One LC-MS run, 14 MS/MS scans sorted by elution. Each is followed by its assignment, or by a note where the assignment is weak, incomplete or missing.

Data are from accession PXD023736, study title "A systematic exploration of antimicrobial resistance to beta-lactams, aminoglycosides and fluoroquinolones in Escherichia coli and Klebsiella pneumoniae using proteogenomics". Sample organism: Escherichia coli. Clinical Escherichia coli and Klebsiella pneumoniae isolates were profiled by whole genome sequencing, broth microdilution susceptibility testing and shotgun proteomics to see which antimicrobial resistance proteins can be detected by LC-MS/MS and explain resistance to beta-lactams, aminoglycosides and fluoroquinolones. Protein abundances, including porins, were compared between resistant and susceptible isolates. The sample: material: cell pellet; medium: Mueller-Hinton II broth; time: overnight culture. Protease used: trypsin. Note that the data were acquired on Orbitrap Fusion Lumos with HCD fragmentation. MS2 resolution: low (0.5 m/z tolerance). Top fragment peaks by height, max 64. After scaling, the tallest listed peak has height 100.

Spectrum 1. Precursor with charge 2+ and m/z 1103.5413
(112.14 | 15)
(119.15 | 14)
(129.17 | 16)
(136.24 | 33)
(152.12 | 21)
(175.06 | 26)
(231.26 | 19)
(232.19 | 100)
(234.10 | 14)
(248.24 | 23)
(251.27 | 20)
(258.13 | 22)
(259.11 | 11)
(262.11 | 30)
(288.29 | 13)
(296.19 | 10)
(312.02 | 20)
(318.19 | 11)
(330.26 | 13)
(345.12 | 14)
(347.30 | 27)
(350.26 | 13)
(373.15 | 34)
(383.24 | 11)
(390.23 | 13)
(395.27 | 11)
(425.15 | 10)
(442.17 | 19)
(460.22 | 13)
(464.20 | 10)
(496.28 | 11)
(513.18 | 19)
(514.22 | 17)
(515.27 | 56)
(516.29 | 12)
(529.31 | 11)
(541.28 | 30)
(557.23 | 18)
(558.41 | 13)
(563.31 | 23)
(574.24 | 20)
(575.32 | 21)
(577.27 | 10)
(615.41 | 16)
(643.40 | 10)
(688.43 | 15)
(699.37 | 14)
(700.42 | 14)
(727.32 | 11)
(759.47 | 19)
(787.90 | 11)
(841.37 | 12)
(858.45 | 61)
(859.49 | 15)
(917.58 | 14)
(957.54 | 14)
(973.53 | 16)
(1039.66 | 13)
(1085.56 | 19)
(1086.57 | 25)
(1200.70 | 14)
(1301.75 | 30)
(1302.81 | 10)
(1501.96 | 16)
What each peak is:
mz,ion
175.06,y1
232.19,y2
347.30,y3
515.27,y5
643.40,y6
700.42,y7
858.45,y9
973.53,y10
1086.57,y11
1200.70,y12
1301.75,y13
1039.66,y20++
390.23,b3
258.13,b2-H2O
373.15,b3-NH3
460.22,b4-NH3
574.24,b5-H2O
575.32,b5-NH3
688.43,b6-NH3
248.24,a2
516.29,y5 isotope
859.49,y9 isotope
1302.81,y13 isotope
Best candidate: QFNSDITVTNLDGTGKPAN[Deamidated]GR - confident, 98%
Backbone bonds with an ion: 13 of 20

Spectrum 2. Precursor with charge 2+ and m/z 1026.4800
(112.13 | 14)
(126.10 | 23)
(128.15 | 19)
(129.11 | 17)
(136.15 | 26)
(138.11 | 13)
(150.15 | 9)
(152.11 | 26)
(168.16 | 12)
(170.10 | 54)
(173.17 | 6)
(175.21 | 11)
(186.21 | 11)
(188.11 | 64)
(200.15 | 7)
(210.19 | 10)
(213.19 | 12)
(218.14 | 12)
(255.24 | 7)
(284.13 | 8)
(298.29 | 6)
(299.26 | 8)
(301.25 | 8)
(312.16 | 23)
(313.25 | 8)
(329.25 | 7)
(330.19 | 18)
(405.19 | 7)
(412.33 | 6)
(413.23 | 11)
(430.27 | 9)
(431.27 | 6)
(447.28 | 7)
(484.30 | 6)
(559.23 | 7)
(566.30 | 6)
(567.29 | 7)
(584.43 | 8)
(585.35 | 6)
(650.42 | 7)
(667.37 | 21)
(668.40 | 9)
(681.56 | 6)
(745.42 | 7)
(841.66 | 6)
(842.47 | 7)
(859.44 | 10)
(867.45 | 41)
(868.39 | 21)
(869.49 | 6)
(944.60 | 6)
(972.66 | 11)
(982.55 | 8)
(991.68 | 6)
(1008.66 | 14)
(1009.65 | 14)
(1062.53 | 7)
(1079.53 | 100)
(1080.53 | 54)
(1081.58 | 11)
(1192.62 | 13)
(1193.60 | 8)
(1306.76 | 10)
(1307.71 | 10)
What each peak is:
mz,ion
175.21,y1
447.28,y4
667.37,y6
867.45,y8
982.55,y9
1079.53,y10
1192.62,y11
1306.76,y12
301.25,b3
430.27,b4
559.23,b5
745.42,b6
859.44,b7
972.66,b8
650.42,y6-NH3
1062.53,y10-NH3
213.19,b2-NH3
284.13,b3-NH3
412.33,b4-H2O
413.23,b4-NH3
842.47,b7-NH3
944.60,a8
136.15,imm Y
668.40,y6 isotope
868.39,y8 isotope
1080.53,y10 isotope
1193.60,y11 isotope
1307.71,y12 isotope
Best candidate: KTAEEWNIPDAEGYANSR via the M+1 peak - confident, 99%
Backbone bonds with an ion: 11 of 17

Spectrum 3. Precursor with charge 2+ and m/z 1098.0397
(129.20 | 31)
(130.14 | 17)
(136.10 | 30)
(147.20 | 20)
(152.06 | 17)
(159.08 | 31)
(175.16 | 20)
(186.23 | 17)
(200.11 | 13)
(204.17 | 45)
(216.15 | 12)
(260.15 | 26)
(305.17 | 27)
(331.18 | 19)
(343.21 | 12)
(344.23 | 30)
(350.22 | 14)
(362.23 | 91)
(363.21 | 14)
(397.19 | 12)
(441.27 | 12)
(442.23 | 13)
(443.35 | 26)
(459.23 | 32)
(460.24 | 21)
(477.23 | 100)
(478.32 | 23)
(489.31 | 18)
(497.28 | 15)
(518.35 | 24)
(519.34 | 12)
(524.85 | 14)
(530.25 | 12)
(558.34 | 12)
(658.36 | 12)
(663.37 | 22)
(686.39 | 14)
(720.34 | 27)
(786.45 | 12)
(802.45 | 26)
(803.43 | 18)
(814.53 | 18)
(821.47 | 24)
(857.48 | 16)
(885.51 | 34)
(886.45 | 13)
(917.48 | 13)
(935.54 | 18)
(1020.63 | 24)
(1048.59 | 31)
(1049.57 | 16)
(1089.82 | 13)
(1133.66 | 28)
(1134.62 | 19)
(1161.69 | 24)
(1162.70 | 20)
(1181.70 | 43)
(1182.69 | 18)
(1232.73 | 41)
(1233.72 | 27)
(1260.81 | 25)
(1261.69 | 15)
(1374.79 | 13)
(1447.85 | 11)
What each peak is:
mz,ion
147.20,y1
204.17,y2
305.17,y3
362.23,y4
477.23,y5
663.37,y6
720.34,y7
821.47,y8
935.54,y9
558.34,b5
686.39,b7
814.53,b8
885.51,b9
1048.59,b10
524.85,b10++
1161.69,b11
1260.81,b12
1374.79,b13
186.23,y2-H2O
344.23,y4-H2O
129.20,a1
260.15,a2
530.25,a5
658.36,a7
786.45,a8
857.48,a9
1133.66,a11
1232.73,a12
459.23,y5-H2O or a4
917.48,y9-H2O or b17++
136.10,imm Y
159.08,imm W
363.21,y4 isotope
478.32,y5 isotope
886.45,b9 isotope
1049.57,b10 isotope
1162.70,b11 isotope
1261.69,b12 isotope
Best candidate: RMQAAGAQAYLVNTGWN[Deamidated]GTGK - confident, 99%
Backbone bonds with an ion: 15 of 20

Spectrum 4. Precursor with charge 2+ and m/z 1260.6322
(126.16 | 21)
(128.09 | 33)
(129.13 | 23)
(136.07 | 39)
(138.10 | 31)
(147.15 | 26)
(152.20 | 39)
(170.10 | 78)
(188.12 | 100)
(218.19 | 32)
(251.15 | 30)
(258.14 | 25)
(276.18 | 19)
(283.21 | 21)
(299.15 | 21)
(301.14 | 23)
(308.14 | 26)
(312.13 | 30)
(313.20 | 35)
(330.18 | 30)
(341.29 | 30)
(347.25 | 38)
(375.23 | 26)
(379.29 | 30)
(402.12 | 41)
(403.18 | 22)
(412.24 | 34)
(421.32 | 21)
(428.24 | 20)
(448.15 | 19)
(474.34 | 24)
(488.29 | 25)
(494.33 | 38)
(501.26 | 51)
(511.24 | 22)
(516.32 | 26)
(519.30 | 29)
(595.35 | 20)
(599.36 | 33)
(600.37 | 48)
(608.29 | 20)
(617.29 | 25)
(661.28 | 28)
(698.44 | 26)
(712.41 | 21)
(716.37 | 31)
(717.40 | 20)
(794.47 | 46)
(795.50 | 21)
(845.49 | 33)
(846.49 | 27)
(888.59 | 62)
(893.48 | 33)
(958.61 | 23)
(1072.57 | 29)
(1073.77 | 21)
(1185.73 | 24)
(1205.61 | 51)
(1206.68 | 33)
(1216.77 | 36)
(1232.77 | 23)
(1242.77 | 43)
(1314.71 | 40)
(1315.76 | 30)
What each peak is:
mz,ion
147.15,y1
276.18,y2
347.25,y3
494.33,y4
794.47,y7
893.48,y8
1205.61,y11
251.15,b2
308.14,b3
379.29,b4
516.32,b5
617.29,b6
716.37,b7
845.49,b8
958.61,b9
1072.57,b10
1185.73,b11
1314.71,b12
258.14,y2-H2O
330.18,y3-NH3
599.36,b6-H2O
698.44,b7-H2O
488.29,a5
795.50,y7 isotope
1206.68,y11 isotope
1315.76,b12 isotope
Best candidate: LHGAHTVELNLEPSQVGNEFAEK via the M+1 peak - confident, 99%
Backbone bonds with an ion: 17 of 22

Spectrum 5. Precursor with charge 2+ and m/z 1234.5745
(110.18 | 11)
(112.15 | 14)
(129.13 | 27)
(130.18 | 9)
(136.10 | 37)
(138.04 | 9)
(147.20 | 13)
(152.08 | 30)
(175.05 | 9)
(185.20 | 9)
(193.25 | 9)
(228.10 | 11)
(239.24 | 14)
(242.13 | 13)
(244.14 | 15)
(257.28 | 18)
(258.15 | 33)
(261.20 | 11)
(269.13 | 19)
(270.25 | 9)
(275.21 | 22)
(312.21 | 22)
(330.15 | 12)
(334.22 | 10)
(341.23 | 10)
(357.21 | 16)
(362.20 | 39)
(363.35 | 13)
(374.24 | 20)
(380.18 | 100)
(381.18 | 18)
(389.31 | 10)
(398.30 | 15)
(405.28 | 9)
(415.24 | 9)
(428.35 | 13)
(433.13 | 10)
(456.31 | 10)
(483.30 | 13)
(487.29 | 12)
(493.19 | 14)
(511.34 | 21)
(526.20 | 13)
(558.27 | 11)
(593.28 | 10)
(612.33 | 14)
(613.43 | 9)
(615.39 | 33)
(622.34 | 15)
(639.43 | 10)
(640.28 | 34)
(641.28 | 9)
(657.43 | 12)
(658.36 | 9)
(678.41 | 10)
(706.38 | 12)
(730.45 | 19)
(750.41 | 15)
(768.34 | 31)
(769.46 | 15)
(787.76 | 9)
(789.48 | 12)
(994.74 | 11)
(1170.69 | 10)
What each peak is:
mz,ion
147.20,y1
275.21,y2
374.24,y3
487.29,y4
558.27,y5
615.39,y6
730.45,y7
380.18,b3
511.34,b4
640.28,b5
768.34,b6
129.13,y1-H2O
258.15,y2-NH3
357.21,y3-NH3
362.20,b3-H2O
493.19,b4-H2O
622.34,b5-H2O
750.41,b6-H2O
483.30,a4
612.33,a5
110.18,imm H
136.10,imm Y
363.35,b3-H2O isotope
381.18,b3 isotope
641.28,b5 isotope
769.46,b6 isotope
Best candidate: ELHMEQPGDYC[Carbamidomethyl]ITYN[Deamidated]GALVQK via the M+1 peak - fairly confident, 90%
Backbone bonds with an ion: 11 of 20

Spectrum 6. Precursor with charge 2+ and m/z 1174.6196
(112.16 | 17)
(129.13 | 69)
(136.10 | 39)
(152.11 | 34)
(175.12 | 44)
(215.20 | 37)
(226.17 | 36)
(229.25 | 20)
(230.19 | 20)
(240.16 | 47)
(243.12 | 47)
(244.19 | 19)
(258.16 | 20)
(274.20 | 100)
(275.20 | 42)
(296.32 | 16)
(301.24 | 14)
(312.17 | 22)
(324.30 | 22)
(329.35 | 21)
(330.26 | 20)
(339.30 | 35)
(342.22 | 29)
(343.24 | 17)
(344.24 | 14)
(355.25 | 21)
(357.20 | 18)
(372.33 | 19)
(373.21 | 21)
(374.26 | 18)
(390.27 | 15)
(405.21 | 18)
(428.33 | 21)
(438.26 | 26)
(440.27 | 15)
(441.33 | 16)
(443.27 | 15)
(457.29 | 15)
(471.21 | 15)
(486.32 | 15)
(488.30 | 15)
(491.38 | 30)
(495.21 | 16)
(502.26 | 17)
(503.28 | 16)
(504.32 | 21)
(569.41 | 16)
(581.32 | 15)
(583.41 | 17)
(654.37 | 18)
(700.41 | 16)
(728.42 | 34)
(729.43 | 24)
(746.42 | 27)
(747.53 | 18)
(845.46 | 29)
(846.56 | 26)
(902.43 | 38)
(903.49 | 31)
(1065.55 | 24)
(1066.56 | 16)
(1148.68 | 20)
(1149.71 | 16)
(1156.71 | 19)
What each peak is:
mz,ion
390.27,y3
491.38,y4
845.46,y7
902.43,y8
1065.55,y9
243.12,b2
342.22,b3
471.21,b4
746.42,b6
129.13,y1-H2O
373.21,y3-NH3
324.30,b3-H2O
581.32,b5-H2O
728.42,b6-H2O
215.20,a2
443.27,a4
136.10,imm Y
Best candidate: ELVEKFPQIVVYGPQETQDK via the M+1 peak - fairly confident, 90%
Backbone bonds with an ion: 9 of 19

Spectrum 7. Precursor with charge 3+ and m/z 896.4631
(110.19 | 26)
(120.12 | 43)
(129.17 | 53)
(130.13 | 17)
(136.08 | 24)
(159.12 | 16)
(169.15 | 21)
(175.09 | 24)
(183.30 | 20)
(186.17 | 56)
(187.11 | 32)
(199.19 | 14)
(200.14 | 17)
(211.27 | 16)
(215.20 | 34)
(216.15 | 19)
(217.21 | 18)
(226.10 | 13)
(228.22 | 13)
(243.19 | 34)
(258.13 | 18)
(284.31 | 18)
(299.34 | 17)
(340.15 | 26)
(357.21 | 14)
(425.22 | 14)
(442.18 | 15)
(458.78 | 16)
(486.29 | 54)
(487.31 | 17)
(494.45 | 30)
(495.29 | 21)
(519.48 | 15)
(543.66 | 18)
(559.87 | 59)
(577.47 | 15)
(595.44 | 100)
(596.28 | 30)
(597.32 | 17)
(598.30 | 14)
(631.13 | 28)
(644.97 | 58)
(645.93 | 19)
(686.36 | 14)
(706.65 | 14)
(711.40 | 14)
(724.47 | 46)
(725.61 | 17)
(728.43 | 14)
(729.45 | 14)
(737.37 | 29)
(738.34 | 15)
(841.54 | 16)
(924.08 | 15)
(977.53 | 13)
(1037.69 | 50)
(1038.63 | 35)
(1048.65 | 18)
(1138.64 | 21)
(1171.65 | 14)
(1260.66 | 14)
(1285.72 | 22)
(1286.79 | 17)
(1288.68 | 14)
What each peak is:
mz,ion
724.47,y5
1037.69,y8
519.48,y8++
1138.64,y9
1285.72,y10
340.15,b3
559.87,b9++
595.44,b10++
1288.68,b11
644.97,b11++
1171.65,b10-H2O
175.09,y1 or a2
110.19,imm H
120.12,imm F
159.12,imm W
725.61,y5 isotope
1038.63,y8 isotope
1286.79,y10 isotope
Best candidate: MAHQHDRLEAVIFTPTDWHLLR via the M+1 peak - confident, 99%
Backbone bonds with an ion: 8 of 21

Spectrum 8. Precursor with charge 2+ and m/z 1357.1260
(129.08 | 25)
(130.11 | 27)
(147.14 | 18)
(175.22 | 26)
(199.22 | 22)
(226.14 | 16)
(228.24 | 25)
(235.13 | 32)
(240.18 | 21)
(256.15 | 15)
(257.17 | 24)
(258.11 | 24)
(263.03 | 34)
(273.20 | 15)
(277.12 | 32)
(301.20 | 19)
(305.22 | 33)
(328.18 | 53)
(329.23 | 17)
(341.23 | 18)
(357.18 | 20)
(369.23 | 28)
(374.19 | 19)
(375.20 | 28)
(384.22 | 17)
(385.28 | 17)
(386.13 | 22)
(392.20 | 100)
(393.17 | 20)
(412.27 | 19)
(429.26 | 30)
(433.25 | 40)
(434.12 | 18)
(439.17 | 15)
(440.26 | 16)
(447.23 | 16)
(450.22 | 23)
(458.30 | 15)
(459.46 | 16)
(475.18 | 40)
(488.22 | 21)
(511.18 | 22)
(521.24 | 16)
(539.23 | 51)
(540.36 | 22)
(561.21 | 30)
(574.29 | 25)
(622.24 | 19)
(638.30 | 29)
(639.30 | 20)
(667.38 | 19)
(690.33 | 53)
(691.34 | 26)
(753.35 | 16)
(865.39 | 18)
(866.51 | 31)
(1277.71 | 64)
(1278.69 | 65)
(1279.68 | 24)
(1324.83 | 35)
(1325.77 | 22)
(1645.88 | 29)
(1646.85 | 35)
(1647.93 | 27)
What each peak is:
mz,ion
175.22,y1
622.24,y5
753.35,y6
866.51,y7
1277.71,y12
1645.88,y16
263.03,b2
539.23,b4
638.30,b5
235.13,a2
511.18,a4
374.19,b3-H2O or y3-H2O
375.20,y3-NH3 or b3-NH3
392.20,y3 or b3
521.24,y4 or b4-H2O
540.36,b4 isotope
1646.85,y16 isotope
Best candidate: DM[Oxidation]EFVQYHPTGLPGSGILMTEGC[Carbamidomethyl]R via the M+2 peak - fairly confident, 90%
Backbone bonds with an ion: 9 of 23

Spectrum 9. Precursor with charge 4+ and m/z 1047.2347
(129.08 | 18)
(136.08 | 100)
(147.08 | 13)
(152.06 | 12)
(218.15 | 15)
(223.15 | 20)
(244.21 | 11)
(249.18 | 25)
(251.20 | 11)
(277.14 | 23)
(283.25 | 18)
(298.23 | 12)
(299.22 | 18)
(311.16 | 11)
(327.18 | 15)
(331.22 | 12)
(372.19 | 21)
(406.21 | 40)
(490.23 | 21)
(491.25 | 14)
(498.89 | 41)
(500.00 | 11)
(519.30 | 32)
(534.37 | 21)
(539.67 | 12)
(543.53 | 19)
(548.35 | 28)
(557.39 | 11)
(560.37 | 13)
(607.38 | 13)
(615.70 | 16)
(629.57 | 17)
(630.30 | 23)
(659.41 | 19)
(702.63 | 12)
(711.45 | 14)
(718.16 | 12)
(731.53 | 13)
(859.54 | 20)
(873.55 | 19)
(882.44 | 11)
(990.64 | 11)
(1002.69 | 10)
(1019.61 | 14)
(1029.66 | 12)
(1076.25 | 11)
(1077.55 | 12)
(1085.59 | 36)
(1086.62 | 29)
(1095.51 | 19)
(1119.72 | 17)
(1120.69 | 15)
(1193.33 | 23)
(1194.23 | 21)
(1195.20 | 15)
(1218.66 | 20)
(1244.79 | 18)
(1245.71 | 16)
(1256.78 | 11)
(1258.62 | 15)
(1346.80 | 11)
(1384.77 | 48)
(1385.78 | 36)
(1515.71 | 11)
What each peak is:
mz,ion
147.08,y1
731.53,y6
859.54,y8
1085.59,y10
543.53,y10++
1384.77,y13
1515.71,y14
1244.79,y22++
311.16,b2
882.44,b7
498.89,b8++
1095.51,b9
548.35,b9++
1258.62,b10
711.45,b11++
990.64,b24+++
129.08,y1-H2O
607.38,b5-H2O
1077.55,b9-H2O
1119.72,b18-H2O++
283.25,a2
136.08,imm Y
1086.62,y10 isotope
1385.78,y13 isotope
Best candidate: M[Oxidation]YGEKQENVYYYITTLNENYHMPAMPEGAEEGIRK via the M+1 peak - confident, 98%
Backbone bonds with an ion: 14 of 34

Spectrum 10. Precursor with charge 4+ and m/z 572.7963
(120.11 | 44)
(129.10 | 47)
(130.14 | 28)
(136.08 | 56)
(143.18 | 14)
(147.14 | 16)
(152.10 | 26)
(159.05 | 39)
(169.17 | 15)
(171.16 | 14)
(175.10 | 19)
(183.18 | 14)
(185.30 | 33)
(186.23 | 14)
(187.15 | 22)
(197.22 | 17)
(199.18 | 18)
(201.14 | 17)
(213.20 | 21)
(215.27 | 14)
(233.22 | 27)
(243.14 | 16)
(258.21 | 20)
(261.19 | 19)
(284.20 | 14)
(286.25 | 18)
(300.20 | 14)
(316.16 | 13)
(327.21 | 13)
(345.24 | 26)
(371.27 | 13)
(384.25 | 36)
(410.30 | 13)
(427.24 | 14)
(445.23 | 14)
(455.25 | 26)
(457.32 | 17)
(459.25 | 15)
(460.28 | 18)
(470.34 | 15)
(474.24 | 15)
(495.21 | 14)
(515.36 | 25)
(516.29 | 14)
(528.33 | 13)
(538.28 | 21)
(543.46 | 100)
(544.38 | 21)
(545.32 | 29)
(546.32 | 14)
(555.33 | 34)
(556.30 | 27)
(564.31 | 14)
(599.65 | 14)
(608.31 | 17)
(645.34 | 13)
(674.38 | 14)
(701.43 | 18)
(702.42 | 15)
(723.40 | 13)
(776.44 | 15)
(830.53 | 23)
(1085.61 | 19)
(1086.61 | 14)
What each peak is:
mz,ion
147.14,y1
608.31,y5
723.40,y6
1085.61,y10
543.46,y10++
258.21,b2
345.24,b3
515.36,b5
701.43,b6
830.53,b7
129.10,y1-H2O
327.21,b3-H2O
384.25,b4-H2O
120.11,imm F
136.08,imm Y
159.05,imm W
1086.61,y10 isotope
Best candidate: KESGIWELFIPGAHN[Deamidated]GQLYK - fairly confident, 95%
Backbone bonds with an ion: 9 of 19

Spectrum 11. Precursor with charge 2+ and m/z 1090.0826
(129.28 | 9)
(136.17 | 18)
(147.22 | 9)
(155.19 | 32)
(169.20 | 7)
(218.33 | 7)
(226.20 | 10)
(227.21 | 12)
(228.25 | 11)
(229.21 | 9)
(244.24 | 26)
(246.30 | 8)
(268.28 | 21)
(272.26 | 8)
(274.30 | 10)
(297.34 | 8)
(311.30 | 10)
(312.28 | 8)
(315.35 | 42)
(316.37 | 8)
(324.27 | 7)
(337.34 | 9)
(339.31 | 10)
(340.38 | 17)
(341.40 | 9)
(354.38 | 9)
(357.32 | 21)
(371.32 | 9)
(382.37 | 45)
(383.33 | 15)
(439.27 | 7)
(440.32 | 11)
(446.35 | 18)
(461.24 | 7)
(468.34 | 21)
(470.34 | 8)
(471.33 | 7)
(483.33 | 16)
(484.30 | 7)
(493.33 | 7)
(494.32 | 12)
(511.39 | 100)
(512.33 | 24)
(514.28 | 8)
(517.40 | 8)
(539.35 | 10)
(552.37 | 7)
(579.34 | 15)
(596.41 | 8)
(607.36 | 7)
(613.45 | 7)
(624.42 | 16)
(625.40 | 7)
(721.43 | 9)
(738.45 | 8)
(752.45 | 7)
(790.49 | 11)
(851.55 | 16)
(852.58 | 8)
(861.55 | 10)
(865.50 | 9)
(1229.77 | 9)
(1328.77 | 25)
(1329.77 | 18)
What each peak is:
mz,ion
147.22,y1
218.33,y2
315.35,y3
446.35,y4
790.49,y8
861.55,y9
1328.77,y13
155.19,b2
268.28,b3
382.37,b4
511.39,b5
624.42,b6
738.45,b7
851.55,b8
129.28,y1-H2O
297.34,y3-H2O
493.33,b5-H2O
494.32,b5-NH3
607.36,b6-NH3
721.43,b7-NH3
354.38,a4
483.33,a5
596.41,a6
383.33,b4 isotope
512.33,b5 isotope
625.40,b6 isotope
852.58,b8 isotope
1329.77,y13 isotope
Best candidate: [Delta:H(2)C(2)]-AGLNEINLPELQAGSSIMPAK - fairly confident, 90%
Backbone bonds with an ion: 13 of 20

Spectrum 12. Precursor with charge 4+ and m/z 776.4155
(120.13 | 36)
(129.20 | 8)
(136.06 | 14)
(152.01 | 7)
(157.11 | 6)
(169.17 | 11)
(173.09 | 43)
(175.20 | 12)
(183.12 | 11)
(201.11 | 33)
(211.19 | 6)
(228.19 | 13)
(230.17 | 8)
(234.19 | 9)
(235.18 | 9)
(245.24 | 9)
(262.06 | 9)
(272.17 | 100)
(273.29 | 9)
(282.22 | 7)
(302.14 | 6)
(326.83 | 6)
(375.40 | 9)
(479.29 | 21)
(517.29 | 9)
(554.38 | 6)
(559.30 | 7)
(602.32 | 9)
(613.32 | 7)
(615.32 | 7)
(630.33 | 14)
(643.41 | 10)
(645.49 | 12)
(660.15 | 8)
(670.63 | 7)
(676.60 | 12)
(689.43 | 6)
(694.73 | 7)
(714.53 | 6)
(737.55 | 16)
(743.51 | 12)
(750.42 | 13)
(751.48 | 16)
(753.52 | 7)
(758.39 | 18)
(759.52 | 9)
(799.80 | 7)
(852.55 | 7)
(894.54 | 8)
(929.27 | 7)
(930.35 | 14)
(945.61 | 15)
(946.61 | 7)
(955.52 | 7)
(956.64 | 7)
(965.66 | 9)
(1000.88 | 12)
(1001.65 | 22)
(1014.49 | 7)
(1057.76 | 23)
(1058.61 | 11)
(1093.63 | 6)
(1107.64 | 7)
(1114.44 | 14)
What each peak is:
mz,ion
175.20,y1
272.17,y2
750.42,y6
1107.64,y9
554.38,y9++
930.35,y16++
965.66,y17++
1057.76,y19++
1114.44,y20++
743.51,y20+++
201.11,b2
157.11,y1-H2O
183.12,b2-H2O
559.30,b5-NH3
173.09,a2
120.13,imm F
Best candidate: TVIN[Deamidated]FDNAIIAAGSRPIQLPFIPHEDPR - tentative, 40%; or TVINFDN[Deamidated]AIIAAGSRPIQLPFIPHEDPR - doubtful, 25%; or TVINFDNAIIAAGSRPIQ[Deamidated]LPFIPHEDPR - doubtful, 10%; or TVINFDNAIIAAGSRPIQLPFIPHEDPR via the M+1 peak - doubtful, 5%; or none of these - doubtful, 20%

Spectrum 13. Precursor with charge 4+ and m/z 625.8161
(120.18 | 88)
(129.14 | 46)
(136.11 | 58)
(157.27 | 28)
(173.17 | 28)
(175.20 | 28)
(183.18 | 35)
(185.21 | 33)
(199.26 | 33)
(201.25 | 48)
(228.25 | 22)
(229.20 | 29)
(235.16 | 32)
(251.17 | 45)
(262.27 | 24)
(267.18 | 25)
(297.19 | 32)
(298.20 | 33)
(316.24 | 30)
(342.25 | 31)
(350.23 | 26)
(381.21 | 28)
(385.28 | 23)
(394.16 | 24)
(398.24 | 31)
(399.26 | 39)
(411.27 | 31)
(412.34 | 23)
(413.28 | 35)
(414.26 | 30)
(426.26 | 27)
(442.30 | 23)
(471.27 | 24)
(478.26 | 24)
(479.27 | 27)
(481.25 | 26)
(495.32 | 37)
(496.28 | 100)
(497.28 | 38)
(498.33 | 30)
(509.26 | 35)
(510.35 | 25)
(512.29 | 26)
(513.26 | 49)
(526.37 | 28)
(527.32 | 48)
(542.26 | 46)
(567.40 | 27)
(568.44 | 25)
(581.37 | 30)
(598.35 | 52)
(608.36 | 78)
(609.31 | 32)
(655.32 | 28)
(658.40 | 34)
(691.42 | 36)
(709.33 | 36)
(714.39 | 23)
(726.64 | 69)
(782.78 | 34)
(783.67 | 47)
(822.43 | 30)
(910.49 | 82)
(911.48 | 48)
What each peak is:
mz,ion
262.27,y2
399.26,y3
496.28,y4
567.40,y5
714.39,y6
910.49,y8
726.64,y13++
782.78,y14++
394.16,b3
481.25,b4
709.33,b6
822.43,b7
129.14,y1-H2O
381.21,y3-H2O
478.26,y4-H2O
251.17,a2
120.18,imm F
497.28,y4 isotope
911.48,y8 isotope
Best candidate: MFDSLDLIIAGFHEPVFAPHDK via the M+1 peak - confident, 99%
Backbone bonds with an ion: 12 of 21

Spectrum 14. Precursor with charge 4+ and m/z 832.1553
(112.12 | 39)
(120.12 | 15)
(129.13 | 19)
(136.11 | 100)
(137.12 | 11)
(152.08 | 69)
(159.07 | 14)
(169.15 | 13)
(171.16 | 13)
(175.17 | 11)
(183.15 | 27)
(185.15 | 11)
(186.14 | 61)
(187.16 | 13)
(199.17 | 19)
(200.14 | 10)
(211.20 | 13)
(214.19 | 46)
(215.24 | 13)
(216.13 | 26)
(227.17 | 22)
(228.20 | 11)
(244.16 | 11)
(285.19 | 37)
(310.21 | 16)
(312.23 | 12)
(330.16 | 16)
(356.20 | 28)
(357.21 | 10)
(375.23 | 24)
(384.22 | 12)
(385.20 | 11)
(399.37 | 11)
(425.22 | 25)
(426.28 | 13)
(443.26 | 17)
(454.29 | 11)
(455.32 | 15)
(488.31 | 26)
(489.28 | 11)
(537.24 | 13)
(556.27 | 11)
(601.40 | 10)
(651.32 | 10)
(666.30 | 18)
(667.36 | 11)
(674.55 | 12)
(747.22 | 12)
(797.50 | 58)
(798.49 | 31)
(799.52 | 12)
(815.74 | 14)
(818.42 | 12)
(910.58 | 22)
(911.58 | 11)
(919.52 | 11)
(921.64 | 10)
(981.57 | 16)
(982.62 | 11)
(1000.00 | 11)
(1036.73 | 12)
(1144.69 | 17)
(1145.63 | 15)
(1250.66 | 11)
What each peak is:
mz,ion
310.21,y2
537.24,y4
797.50,y6
399.37,y6++
910.58,y7
981.57,y8
1144.69,y9
214.19,b2
285.19,b3
384.22,b4
818.42,b8
666.30,b12++
129.13,y1-H2O
186.14,a2
120.12,imm F
136.11,imm Y
798.49,y6 isotope
911.58,y7 isotope
982.62,y8 isotope
1145.63,y9 isotope
Best candidate: NVAVFDTAFHQTMPEESYLYALPYNLYK via the M+1 peak - fairly confident, 90%
Backbone bonds with an ion: 11 of 27